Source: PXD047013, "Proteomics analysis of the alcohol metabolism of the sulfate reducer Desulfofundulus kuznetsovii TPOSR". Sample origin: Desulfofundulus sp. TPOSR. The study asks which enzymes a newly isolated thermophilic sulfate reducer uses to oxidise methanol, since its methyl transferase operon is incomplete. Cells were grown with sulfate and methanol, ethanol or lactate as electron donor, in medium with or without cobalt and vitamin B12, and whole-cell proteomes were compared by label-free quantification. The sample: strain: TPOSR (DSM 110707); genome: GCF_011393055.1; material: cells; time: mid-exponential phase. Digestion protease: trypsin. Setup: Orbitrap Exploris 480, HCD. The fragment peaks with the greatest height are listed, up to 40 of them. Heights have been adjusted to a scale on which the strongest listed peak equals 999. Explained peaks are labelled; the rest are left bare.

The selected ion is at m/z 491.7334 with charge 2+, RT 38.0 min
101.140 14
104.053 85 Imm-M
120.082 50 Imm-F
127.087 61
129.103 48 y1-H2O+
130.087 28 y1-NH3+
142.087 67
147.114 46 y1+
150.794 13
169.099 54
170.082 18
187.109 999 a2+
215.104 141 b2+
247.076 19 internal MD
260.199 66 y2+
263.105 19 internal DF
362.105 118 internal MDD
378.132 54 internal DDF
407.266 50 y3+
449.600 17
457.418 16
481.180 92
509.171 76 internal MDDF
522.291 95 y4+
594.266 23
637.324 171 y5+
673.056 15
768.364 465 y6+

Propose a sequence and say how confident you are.
* DVMDDFLK	confident, 99%

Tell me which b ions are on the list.
b2.

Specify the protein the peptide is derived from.
Uncharacterized protein (SAMN02745219_03056, A0A1M6L4V5, Desulfofundulus thermosubterraneus), residues 87 to 94.

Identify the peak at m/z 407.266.
The signal at m/z 407.266 is annotated y3+: the last 3 residues (FLK), charge 1+.

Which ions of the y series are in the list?
y1, y2, y3, y4, y5 and y6.